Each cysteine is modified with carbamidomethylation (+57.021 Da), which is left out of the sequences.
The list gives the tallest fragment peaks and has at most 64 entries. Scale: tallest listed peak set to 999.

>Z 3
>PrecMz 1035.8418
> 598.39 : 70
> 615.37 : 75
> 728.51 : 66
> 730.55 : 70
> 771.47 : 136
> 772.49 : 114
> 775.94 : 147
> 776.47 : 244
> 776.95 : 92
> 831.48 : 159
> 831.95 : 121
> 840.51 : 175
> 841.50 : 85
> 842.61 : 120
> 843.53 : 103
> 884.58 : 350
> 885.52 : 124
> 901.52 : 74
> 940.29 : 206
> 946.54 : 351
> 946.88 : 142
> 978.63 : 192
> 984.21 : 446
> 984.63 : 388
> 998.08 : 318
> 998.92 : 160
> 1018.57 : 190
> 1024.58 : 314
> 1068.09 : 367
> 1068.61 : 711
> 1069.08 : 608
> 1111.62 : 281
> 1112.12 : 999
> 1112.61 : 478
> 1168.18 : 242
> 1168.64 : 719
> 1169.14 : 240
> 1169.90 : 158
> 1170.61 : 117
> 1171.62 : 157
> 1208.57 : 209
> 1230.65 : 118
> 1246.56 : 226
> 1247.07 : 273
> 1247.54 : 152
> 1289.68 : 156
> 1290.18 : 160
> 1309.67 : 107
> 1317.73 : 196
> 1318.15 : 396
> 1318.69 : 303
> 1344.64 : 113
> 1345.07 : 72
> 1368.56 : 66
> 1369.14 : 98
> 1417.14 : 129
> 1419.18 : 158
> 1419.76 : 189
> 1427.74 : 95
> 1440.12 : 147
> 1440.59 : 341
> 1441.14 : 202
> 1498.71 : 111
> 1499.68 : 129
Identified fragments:
ion	m/z
y_15³⁺	598.39
a_6	615.37
b_7	771.47
y_13²⁺	775.94
y_7	842.61
b_8 or b_16²⁺	884.58
y_25³⁺	946.54
y_26³⁺	984.21
y_18²⁺	1068.09
b_10	1068.61
y_19²⁺	1111.62
y_20²⁺	1168.18
y_23²⁺	1317.73
y_24²⁺	1368.56
b_13	1427.74
Likeliest peptide: [Carbamyl]-LITTGNQLSPDMIQPDHFPDWGPNIQK
Posterior probability: 30%
Could also be: anything else [70%]
Observed mass: 3104.504 Da

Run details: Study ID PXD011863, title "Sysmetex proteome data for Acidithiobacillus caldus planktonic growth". The sample material stems from Acidithiobacillus caldus. Experimental condition: material: planktonic cells. For digestion, trypsin was used. The instrument used was LTQ Orbitrap Elite. The fragment scans are low resolution (about ±0.5 m/z).